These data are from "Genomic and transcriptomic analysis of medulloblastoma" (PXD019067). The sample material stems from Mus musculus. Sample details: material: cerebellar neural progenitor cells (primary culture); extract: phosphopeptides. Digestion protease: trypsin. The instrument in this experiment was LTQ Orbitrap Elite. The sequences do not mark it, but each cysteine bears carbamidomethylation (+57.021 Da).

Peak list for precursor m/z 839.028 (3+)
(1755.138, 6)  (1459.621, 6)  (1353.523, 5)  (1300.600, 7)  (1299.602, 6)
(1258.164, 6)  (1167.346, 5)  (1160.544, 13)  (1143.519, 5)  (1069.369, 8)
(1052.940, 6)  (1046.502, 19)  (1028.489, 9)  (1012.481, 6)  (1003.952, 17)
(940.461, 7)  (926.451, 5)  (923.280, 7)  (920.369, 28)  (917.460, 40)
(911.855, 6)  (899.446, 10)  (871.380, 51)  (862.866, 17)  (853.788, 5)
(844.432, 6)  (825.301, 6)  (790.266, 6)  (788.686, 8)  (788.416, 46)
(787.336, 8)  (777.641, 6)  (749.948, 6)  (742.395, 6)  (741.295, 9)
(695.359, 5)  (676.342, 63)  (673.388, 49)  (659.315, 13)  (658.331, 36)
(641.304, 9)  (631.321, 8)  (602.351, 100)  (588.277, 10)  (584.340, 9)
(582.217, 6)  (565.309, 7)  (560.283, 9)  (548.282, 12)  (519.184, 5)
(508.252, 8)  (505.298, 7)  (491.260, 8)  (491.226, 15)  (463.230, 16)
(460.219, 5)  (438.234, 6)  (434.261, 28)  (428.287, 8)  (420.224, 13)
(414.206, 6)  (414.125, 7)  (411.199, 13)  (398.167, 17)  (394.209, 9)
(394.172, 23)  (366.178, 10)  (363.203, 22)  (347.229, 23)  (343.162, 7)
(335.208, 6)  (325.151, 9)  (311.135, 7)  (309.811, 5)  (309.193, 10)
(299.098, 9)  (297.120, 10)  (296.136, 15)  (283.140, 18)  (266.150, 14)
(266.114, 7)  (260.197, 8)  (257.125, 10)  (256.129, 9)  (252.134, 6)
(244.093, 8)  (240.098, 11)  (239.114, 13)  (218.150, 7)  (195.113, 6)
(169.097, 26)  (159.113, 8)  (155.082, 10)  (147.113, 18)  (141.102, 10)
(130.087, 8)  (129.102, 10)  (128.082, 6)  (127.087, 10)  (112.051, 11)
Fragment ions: {"GP-CO internal": 127.087, "y1-H2O+": 129.102, "y1-NH3+": 130.087, "PA-CO internal": 141.102, "y1+": 147.113, "GP internal": 155.082, "PA internal": 169.097, "PP internal": 195.113, "b2-H2O+": 239.114, "b2-NH3+": 240.098, "NE internal": 244.093, "GPP internal": 252.134, "PAS internal": 256.129, "b2+": 257.125, "y2+": 260.197, "PPA internal": 266.150, "QGP internal": 283.140, "b3-H2O+": 296.136, "b3-NH3+": 297.120, "PASS internal": 343.162, "y3+": 347.229, "PPPA internal": 363.203, "b4-NH3+": 394.172, "PAND internal": 398.167, "b4+": 411.199, "y4+": 434.261, "b5-NH3+": 491.226, "y5+": 505.298, "b5+": 508.252, "PPAPAN internal": 548.282, "y6-H2O+": 584.340, "b6-NH3+": 588.277, "y6+": 602.351, "b7-H2O+": 658.331, "b7-NH3+": 659.315, "y7+": 673.388, "b7+": 676.342, "y15-H3PO4++": 787.336, "y8+": 788.416, "b9+": 844.432, "y17-H3PO4++": 871.380, "y9-H2O+": 899.446, "y17-NH3++": 911.855, "y9+": 917.460, "y17++": 920.369, "b10-H2O+": 940.461, "y20-H3PO4++": 1003.952, "y10-H2O+": 1028.489, "y10+": 1046.502, "y20++": 1052.940, "y11-NH3+": 1143.519, "y11+": 1160.544, "y14-H3PO4+": 1459.621}
Interpretation: QQGPPPAPANDS[Phospho]DNEEDAPASSLK, probability 0.99
Modifications: phosphorylation on S12
Intensity explained: 73%
Backbone bonds with an ion: 16 of 23
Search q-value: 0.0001
From protein: Protein TANC1 (Tanc1, Q0VGY8)
Location: 1425-1448